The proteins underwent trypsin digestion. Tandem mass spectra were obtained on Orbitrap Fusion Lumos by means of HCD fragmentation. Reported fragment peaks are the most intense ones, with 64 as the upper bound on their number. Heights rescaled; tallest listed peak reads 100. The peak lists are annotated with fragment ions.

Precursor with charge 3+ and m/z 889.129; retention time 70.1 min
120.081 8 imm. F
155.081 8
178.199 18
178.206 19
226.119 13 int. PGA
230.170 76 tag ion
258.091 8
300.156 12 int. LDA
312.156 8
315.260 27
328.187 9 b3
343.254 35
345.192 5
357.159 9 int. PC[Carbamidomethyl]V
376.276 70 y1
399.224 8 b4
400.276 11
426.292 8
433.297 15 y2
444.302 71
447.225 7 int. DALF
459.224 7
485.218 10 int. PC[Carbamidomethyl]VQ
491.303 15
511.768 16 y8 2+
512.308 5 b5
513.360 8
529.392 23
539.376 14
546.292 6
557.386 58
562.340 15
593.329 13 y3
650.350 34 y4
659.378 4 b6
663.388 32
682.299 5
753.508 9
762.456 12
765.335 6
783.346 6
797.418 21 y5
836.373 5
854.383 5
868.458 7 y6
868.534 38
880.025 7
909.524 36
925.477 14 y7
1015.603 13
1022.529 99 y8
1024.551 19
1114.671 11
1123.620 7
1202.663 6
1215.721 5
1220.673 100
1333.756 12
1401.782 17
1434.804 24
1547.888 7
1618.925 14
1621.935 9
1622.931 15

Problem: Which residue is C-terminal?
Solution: Lysine (K).

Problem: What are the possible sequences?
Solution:
1. VLDALFPC[Carbamidomethyl]VQGGTTAIPGAFGC[Carbamidomethyl]GK[TMT6plex]: 99%

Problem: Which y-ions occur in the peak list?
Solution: y1, y2, y3, y4, y5, y6, y7 and y8.

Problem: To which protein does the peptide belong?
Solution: V-type proton ATPase catalytic subunit A (Atp6v1a, P50516), residues 233 to 256.